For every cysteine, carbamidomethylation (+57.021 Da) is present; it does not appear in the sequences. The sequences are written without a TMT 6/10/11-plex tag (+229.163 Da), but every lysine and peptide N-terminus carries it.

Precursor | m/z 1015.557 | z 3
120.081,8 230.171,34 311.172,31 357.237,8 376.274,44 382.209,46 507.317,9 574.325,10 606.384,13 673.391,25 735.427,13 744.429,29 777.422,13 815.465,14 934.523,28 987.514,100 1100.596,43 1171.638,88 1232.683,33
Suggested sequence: LACVAAGDLAPVNAFIGGLAAQEVMK [near certain, 99%]
Formula: C130[13C]8H228N32[15N]2O38S2; Matched intensity: 96%; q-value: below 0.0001; Source protein: E1 ubiquitin-activating enzyme (uba1, A0A8M2B975); Protein positions: 386-411; Species: Danio rerio; Order taken from the database: L1-C3, G7-D8, P11-I16, G17-A20, A21-Q22
Ion assignments:
mz,ion
376.274,y1+
507.317,y2+
606.384,y3+
735.427,y4+
934.523,y6+
1232.683,y10+
574.325,b3+
673.391,b4+
744.429,b5+
815.465,b6+
987.514,b8+
1100.596,b9+
1171.638,b10+
311.172,internal PVN
382.209,internal APVN
120.081,imm(F)
230.171,intact tag

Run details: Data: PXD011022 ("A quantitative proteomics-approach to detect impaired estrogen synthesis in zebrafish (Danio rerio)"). Organism of origin: Danio rerio. Sample details: material: testis; time: 21 days exposure. The peptides come from proteins digested with trypsin. The instrument in this experiment was Q Exactive.